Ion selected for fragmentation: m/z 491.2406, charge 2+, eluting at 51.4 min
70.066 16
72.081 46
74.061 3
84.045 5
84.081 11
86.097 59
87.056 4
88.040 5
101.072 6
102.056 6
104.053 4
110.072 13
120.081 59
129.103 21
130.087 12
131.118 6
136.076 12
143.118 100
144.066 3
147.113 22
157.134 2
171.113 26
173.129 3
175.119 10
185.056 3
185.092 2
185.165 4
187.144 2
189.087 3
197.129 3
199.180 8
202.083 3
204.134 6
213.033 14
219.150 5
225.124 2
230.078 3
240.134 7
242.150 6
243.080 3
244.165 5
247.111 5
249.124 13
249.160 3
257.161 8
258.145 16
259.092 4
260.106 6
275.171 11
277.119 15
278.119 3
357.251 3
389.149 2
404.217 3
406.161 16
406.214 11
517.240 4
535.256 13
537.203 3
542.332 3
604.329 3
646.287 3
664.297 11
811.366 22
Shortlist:
#1 AVFEEMQK - 99%
Theoretical neutral mass: 980.4637 Da
Error: +3.0 ppm
Intensity explained: 67%
Bonds covered: 6 of 7
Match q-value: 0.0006
Organism: Caenorhabditis elegans
Measured neutral mass: 980.467 Da
Fragment annotation:
m/z 72.081: imm. V
m/z 84.045: imm. E-H2O
m/z 84.081: imm. K-NH3
m/z 101.072: imm. Q
m/z 102.056: imm. E
m/z 104.053: imm. M
m/z 120.081: imm. F
m/z 129.103: y1-H2O+
m/z 130.087: y1-NH3+
m/z 143.118: a2+
m/z 147.113: y1+
m/z 171.113: b2+
m/z 249.124: internal FE-CO
m/z 257.161: y2-H2O+
m/z 258.145: y2-NH3+
m/z 259.092: internal EE
m/z 260.106: internal MQ
m/z 275.171: y2+
m/z 277.119: internal FE
m/z 389.149: internal EMQ
m/z 406.161: internal FEE
m/z 406.214: y3+
m/z 517.240: y4-H2O+
m/z 535.256: y4+
m/z 537.203: internal FEEM
m/z 646.287: y5-H2O+
m/z 664.297: y5+
m/z 811.366: y6+

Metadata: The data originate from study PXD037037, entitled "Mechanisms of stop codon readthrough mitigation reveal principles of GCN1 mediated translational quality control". Species in the dataset: Caenorhabditis elegans and Homo sapiens. The protein sample was treated with trypsin for digestion. Spectra were recorded on Q Exactive HF using HCD fragmentation.